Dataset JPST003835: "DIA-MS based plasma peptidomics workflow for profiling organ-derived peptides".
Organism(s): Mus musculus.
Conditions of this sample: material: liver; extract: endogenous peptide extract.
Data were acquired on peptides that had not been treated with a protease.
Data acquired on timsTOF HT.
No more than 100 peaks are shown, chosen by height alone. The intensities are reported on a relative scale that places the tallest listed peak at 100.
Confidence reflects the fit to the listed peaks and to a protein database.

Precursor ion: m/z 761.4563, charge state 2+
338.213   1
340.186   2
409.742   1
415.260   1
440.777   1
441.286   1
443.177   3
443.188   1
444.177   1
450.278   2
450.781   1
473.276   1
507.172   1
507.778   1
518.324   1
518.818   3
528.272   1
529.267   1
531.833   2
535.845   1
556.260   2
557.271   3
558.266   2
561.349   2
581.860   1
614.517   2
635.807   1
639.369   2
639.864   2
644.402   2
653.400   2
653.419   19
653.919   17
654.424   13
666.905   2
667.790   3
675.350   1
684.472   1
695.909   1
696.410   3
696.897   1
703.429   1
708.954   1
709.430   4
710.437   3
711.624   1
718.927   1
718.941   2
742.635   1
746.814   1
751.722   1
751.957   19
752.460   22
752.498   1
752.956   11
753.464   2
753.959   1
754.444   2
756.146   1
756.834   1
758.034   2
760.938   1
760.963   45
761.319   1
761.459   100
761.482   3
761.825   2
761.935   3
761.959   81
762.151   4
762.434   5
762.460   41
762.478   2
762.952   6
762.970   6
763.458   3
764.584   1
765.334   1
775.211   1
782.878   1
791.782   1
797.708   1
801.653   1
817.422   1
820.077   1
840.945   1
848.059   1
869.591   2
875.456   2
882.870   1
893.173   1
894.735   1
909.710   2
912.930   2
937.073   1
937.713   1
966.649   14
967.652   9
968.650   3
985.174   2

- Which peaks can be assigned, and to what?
  684.472 y6, 869.591 y8, 966.649 y9, 653.419 y12²⁺, 443.177 b4, 556.260 b5, 639.369 b12²⁺, 695.909 b13²⁺, 644.402 y12-H2O²⁺, 709.430 y13-NH3²⁺, 752.460 precursor-H2O²⁺, 761.459 precursor²⁺, 340.186 int PEI, 444.177 b4 isotope, 653.919 y12²⁺ isotope, 654.424 y12²⁺ 2nd isotope, 752.956 precursor-H2O²⁺ isotope, 753.464 precursor-H2O²⁺ 2nd isotope, 753.959 precursor-H2O²⁺ 3rd isotope, 967.652 y9 isotope, 968.650 y9 2nd isotope

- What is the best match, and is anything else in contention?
  SEPEIPKGIRAVLL
Confidence: 99%

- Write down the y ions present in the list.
  y6, y8, y9 and y12.

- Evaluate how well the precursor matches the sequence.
  Calculated m/z: 761.4536; error: +3.6 ppm.

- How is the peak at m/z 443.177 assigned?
  m/z 443.177: b4, the first 4 residues (SEPE), charge 1+.

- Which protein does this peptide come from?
  Adenylate kinase 2, mitochondrial (Ak2, Q9WTP6), residues 8 to 21.